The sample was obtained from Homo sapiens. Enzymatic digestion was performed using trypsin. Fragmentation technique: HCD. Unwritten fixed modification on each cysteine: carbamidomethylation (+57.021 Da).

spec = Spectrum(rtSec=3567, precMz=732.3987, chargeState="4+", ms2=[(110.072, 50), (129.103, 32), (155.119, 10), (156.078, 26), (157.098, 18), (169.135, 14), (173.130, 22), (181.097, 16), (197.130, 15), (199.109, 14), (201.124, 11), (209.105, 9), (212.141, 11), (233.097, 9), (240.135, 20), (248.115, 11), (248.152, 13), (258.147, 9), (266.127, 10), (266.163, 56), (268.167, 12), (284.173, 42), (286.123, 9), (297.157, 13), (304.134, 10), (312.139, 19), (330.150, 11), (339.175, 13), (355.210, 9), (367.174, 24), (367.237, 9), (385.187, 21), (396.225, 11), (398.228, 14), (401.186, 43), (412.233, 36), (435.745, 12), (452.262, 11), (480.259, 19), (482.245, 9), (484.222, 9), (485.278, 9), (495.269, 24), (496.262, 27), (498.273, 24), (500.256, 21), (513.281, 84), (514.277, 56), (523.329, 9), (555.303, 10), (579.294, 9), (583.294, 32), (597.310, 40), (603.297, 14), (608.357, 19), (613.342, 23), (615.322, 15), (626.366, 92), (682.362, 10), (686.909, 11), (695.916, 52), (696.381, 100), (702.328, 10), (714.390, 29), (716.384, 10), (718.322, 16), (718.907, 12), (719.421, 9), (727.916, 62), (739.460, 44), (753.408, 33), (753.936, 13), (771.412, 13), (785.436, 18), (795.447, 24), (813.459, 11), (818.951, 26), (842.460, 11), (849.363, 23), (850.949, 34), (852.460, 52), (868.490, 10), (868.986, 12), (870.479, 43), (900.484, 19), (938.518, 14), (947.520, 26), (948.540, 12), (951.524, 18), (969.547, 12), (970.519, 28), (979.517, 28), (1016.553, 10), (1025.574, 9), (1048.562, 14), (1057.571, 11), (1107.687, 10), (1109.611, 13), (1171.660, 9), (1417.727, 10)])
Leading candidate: VPTMALTVGVGTVMDAREVM[Oxidation]ILITGAHK
ID confidence: 98%
Lower-ranked matches: none found
Formula: C127H220N34O38S3
Calculated mass: 2925.5490 Da
Fragment matches:
y2 284.173
y3 355.210
y4 412.233
y5 513.281
y6 626.366
y13++ 727.916
y14++ 785.436
y15++ 850.949
y16++ 900.484
y18++ 979.517
y20++ 1057.571
b2 197.130
b5 500.256
b6 613.342
b7 714.390
b8 813.459
b9 870.479
b10 969.547
y1-H2O 129.103
y2-H2O 266.163
y5-H2O 495.269
y6-H2O 608.357
y13-CH4SO++ 695.916
y13-H2O++ 718.907
y15-CH4SO++ 818.951
y16-CH4SO++ 868.490
y18-CH4SO++ 947.520
y18-H2O++ 970.519
y20-H2O++ 1048.562
b5-H2O 482.245
b7-H2O 696.381
b8-H2O 795.447
b12-H2O 1109.611
a2 169.135
internal VG 157.098
internal TV-CO 173.130
internal PT-H2O 181.097
internal PT 199.109
internal TV 201.124
internal AH 209.105
internal TM 233.097
internal TVG-H2O 240.135
internal TVG 258.147
internal GAH 266.127
internal TMA-H2O 286.123
internal TMA 304.134
internal PTM-H2O 312.139
internal PTM 330.150
internal TGAH 367.174
internal PTMA 401.186
internal PTMAL 514.277
internal PTMALT 615.322
imm H 110.072
y16-CH4SO++ M+1 868.986